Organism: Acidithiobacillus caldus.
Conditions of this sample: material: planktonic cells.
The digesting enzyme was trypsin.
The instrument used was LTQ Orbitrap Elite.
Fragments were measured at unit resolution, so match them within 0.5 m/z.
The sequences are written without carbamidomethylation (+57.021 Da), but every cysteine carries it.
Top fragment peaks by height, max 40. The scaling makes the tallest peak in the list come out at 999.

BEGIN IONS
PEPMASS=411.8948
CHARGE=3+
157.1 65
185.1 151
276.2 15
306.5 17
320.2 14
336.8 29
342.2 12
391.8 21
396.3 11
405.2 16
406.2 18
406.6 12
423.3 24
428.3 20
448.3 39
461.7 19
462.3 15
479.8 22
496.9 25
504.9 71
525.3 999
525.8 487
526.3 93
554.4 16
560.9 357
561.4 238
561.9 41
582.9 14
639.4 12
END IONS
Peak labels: 423.3: y7^2 | 496.9: y8^2 | 525.3: y9^2 | 560.9: y10^2 | 185.1: b2 | 479.8: b9^2
Peptide candidates: {"IAGFQGRVETR": "99%"}
PTMs: none | Formula: C53H88N18O16 | Mass error: +0.0 ppm | Share of listed intensity explained: 55% | Backbone bonds with an ion: 5 of 10 | Protein's organism: Acidithiobacillus caldus | Residues the ladder does not order: Q5-E9, T10-R11